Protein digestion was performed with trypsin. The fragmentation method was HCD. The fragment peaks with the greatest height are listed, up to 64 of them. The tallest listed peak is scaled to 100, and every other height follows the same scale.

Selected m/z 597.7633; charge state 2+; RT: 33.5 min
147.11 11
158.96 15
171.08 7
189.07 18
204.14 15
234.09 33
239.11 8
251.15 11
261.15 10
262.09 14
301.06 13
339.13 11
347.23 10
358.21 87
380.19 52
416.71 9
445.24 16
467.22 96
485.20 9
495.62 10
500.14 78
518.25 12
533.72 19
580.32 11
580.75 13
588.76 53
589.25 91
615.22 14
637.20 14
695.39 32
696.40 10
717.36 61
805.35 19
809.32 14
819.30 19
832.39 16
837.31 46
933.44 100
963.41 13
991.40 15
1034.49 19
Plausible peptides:
- C[Carbamidomethyl]TTDHISPGGK plus a sodium ion in place of a proton (+21.982 Da), site not determined | 0.90
Annotated peaks: 147.11: y1 | 204.14: y2 | 234.09: a2 | 251.15: internal-HI | 261.15: y3 | 262.09: b2 | 358.21: y4 | 445.24: y5 | 467.22: y9++ | 500.14: b4 | 588.76: precursor-H2O++ | 589.25: precursor-NH3++ | 637.20: b5 | 695.39: y7 | 809.32: a7 | 819.30: b7-H2O | 832.39: y8 | 837.31: b7 | 933.44: y9 | 991.40: b9 | 1034.49: y10